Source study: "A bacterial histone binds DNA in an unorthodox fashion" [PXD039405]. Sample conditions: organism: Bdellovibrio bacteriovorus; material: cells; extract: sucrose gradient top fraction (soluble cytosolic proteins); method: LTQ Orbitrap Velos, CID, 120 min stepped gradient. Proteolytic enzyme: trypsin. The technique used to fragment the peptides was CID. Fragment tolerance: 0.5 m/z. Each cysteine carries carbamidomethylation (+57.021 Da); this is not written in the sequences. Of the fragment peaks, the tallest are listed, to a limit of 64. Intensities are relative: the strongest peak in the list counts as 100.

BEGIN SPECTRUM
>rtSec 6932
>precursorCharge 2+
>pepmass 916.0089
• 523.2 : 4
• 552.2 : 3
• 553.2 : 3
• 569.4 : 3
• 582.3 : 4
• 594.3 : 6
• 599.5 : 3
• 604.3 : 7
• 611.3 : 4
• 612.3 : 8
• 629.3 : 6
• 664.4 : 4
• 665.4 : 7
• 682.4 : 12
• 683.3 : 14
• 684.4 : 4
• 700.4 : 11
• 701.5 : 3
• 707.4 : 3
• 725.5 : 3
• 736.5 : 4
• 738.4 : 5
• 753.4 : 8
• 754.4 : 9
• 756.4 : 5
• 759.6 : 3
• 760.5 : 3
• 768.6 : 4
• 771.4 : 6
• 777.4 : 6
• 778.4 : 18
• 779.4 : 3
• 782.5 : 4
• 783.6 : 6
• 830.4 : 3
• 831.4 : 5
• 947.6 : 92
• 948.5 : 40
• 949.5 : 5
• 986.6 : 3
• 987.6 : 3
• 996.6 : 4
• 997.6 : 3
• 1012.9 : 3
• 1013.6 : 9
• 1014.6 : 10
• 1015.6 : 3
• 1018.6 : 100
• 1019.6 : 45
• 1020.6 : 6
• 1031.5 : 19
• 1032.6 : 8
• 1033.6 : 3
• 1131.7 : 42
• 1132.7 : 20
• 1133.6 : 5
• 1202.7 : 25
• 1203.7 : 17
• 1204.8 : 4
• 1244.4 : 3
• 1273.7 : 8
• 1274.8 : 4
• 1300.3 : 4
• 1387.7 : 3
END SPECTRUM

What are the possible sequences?
LTAASNAAIAFPVTTVAGR
Probability: 99%
Lower-ranked matches: none found

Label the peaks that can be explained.
y(6) 604.3 | b(7)-18 611.3 | b(7)-17 612.3 | b(7) 629.3 | b(8)-18 682.4 | b(8)-17 683.3 | b(8)-17 isotope 684.4 | b(8) 700.4 | b(8) isotope 701.5 | y(8)-18 782.5 | y(9) 947.6 | y(9) isotope 948.5 | b(11)-18 1013.6 | b(11)-17 1014.6 | b(11)-17 isotope 1015.6 | y(10) 1018.6 | y(10) isotope 1019.6 | b(11) 1031.5 | b(11) isotope 1032.6 | y(11) 1131.7 | y(11) isotope 1132.7 | y(12) 1202.7 | y(12) isotope 1203.7 | y(13) 1273.7 | y(13) isotope 1274.8 | y(14) 1387.7